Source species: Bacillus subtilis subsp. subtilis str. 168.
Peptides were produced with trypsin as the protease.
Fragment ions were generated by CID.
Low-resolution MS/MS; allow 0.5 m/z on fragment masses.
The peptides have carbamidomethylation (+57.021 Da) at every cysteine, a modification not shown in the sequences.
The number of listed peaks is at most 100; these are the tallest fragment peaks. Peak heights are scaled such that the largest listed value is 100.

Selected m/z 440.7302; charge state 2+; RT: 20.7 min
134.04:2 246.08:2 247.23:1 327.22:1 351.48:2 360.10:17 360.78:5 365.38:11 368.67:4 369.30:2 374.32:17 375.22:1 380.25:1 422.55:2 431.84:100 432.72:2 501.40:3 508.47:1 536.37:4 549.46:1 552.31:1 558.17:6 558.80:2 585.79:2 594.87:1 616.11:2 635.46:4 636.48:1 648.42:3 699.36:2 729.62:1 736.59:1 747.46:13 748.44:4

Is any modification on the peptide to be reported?
No, there is none to report.

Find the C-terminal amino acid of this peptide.
D = aspartate.

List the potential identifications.
1. SGTVRFVD 99%

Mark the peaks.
{"b3": 246.08, "y6-H2O^2+": 360.10, "b7-H2O^2+": 365.38, "y6^2+": 368.67, "b7^2+": 374.32, "y3": 380.25, "p-H2O^2+": 431.84, "b5": 501.40, "y4": 536.37, "y5": 635.46, "y5 13C": 636.48, "b6": 648.42, "b7": 747.46, "b7 13C": 748.44}

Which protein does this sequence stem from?
Fructose-1,6-bisphosphatase class 2 (glpX, Q03224), residues 299 to 306.

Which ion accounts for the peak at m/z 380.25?
m/z 380.25 = y3; the last 3 residues (FVD), charge 1+.

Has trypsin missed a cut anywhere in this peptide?
Missed after R5; count 1.